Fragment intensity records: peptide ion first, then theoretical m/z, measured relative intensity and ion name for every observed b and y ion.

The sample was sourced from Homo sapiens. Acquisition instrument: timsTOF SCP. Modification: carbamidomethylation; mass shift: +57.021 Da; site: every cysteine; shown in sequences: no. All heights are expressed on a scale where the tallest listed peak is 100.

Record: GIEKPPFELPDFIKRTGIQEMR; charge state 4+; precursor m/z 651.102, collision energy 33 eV
263.16, 59 b5²⁺
306.16, 56 y2
435.20, 41 y3
506.28, 44 b9²⁺
525.30, 22 b5
559.81, 34 y9²⁺
563.26, 15 y4
616.35, 33 y10²⁺
689.88, 51 y11²⁺
733.37, 21 y6
747.40, 41 y12²⁺
769.42, 39 b7
795.92, 100 y13²⁺
834.41, 30 y7
852.47, 20 y14²⁺
898.47, 15 b8
963.53, 14 b17²⁺
1011.55, 6 b9
1039.05, 41 y17²⁺
1214.14, 14 b21²⁺

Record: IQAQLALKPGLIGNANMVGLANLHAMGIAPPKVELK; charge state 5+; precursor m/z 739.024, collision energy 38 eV
242.15, 93 b2
313.19, 83 b3
441.25, 46 b4
488.31, 48 y4
526.33, 100 y10²⁺
554.33, 67 b5
567.36, 34 b11²⁺
591.85, 62 y11²⁺
623.90, 99 b12²⁺
625.37, 29 b6
709.43, 60 b14²⁺
713.46, 43 y6
810.51, 46 y7
930.03, 13 y18²⁺
1045.09, 27 y20²⁺
1051.65, 46 y10

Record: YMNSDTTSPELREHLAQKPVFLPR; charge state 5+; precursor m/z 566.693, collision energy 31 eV
364.73, 77 y6²⁺
385.26, 68 y3
496.19, 89 b4
532.32, 52 y4
611.21, 75 b5
631.39, 32 y5
728.45, 63 y6
856.54, 100 y7
1009.07, 57 y17²⁺

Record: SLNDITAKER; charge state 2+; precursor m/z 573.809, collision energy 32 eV
304.16, 37 y2
430.19, 100 b4
432.26, 68 y3
503.29, 35 y4
543.28, 63 b5
604.34, 45 y5
644.32, 11 b6
717.43, 36 y6
832.45, 40 y7
946.50, 60 y8

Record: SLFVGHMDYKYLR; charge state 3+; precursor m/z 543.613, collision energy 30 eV
288.20, 58 y2
290.18, 51 y4²⁺
348.19, 39 b3
371.72, 59 y5²⁺
451.27, 35 y3
494.75, 34 y7²⁺
563.28, 100 y8²⁺
579.36, 40 y4
591.79, 34 y9²⁺
641.32, 98 y10²⁺
641.34, 82 b6
714.86, 31 y11²⁺
742.42, 29 y5
771.40, 32 y12²⁺
857.45, 30 y6
887.41, 19 b8
988.49, 13 y7
1125.55, 32 y8

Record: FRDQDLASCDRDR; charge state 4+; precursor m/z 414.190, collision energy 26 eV
274.13, 39 b4²⁺
290.15, 63 y2
304.18, 35 b2
331.65, 52 b5²⁺
404.67, 65 y6²⁺
419.20, 36 b3
440.19, 100 y7²⁺
496.73, 60 y8²⁺
547.26, 57 b4
561.27, 30 y4
662.29, 39 b5
675.79, 24 y11²⁺
775.37, 54 b6

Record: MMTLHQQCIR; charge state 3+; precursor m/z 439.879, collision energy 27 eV
288.20, 20 y2
421.21, 95 y6²⁺
448.23, 14 y3
477.22, 25 b4
477.75, 35 y7²⁺
528.27, 29 y8²⁺
576.29, 76 y4
593.79, 29 y9²⁺
704.35, 100 y5
841.41, 43 y6
954.49, 14 y7
1055.54, 13 y8

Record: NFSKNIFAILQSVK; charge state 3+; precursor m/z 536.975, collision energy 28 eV
246.18, 79 y2
333.21, 65 y3
461.27, 83 y4
477.25, 80 b4
574.36, 100 y5
591.29, 93 b5
674.40, 30 y12²⁺
687.44, 27 y6
704.37, 51 b6
758.48, 83 y7
905.55, 69 y8

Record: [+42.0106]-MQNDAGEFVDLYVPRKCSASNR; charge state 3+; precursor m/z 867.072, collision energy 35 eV
289.16, 8 y2
302.12, 61 b2
376.19, 63 y3
416.16, 28 b3
447.23, 9 y4
531.19, 100 b4
538.27, 18 y9²⁺
587.81, 37 y10²⁺
602.22, 99 b5
659.25, 67 b6
669.34, 81 y11²⁺
694.29, 20 y6
725.88, 42 y12²⁺
783.40, 88 y13²⁺
788.29, 87 b7
822.39, 35 y7
832.93, 68 y14²⁺
906.46, 59 y15²⁺
935.36, 61 b8
970.99, 50 y16²⁺
999.50, 65 y17²⁺
1035.02, 75 y18²⁺
1092.53, 69 y19²⁺
1149.55, 30 y20²⁺

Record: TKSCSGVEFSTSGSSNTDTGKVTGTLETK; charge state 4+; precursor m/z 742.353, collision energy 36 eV
239.11, 48 b4²⁺
248.16, 10 y2
311.14, 100 b6²⁺
377.20, 55 y3
490.29, 13 y4
542.24, 35 b10²⁺
567.82, 52 y11²⁺
621.27, 53 b6
625.34, 40 y12²⁺
708.31, 58 b14²⁺
720.33, 56 b7
732.88, 61 y14²⁺
749.40, 34 y7
776.40, 63 y15²⁺
848.42, 70 y17²⁺
848.47, 29 y8
849.38, 11 b8
891.94, 66 y18²⁺
942.46, 42 y19²⁺
976.57, 10 y9
985.98, 48 y20²⁺
996.45, 45 b9
1033.59, 41 y10
1083.48, 64 b10
1134.64, 23 y11

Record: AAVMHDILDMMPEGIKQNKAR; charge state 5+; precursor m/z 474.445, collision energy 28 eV
313.14, 25 b6²⁺
372.73, 60 y6²⁺
374.25, 54 y3
457.78, 78 y8²⁺
488.29, 74 y4
522.30, 83 y9²⁺
549.26, 65 b10²⁺
570.83, 100 y10²⁺
616.35, 43 y5
625.28, 64 b6
738.36, 51 b7
744.45, 47 y6
914.55, 39 y8
966.47, 53 b9
1043.60, 26 y9

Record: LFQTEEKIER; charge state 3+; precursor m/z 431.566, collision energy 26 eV
304.16, 42 y2
402.22, 47 y6²⁺
417.25, 44 y3
452.74, 100 y7²⁺
516.77, 51 y8²⁺
545.34, 54 y4
590.30, 63 y9²⁺
674.38, 28 y5
803.43, 28 y6
904.47, 23 y7